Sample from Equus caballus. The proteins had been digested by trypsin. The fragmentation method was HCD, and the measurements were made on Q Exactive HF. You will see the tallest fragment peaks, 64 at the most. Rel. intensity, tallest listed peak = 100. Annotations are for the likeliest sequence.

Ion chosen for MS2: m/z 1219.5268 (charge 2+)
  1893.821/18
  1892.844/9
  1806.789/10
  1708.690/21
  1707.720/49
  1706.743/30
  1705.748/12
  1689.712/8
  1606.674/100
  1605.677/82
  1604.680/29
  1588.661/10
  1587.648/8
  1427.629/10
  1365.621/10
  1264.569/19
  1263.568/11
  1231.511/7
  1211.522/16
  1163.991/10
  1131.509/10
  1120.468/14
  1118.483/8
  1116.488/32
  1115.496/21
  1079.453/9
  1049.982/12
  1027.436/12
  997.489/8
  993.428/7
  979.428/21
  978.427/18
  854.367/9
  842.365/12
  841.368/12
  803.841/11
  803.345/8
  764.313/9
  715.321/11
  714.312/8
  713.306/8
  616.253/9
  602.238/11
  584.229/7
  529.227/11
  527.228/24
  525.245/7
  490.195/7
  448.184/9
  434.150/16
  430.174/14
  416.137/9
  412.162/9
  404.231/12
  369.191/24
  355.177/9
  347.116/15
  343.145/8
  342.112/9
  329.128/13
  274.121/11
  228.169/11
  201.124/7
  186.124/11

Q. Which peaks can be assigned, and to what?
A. b2 = 201.124, y2 = 342.112, b3-18 = 369.191, internal-SWC(+57.02)-18 = 416.137, internal-SWC(+57.02) = 434.150, internal-C(+57.02)SVT = 448.184, internal-PNYD = 490.195, y3 = 527.228, b4-18 = 529.227, b5-18 = 616.253, y4 = 713.306, b6-18 = 715.321, internal-PNYDHH = 764.313, y6 = 841.368, y6+i = 842.365, b15-18^2 = 854.367, y7 = 978.427, y7+i = 979.428, y8 = 1115.496, y12-17 = 1587.648, y12-17+i = 1588.661, y12 = 1604.680, y13 = 1705.748, b15-18 = 1707.720, b16-18 = 1893.821

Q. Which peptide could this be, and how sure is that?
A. ISWC(+57.02)SVTPNYDHHGAWK(+57.02)YC(+57.02) (confidence 90%)

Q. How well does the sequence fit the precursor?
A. theoretical_mz=1219.5257; error=+0.9 ppm.

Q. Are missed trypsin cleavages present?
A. No.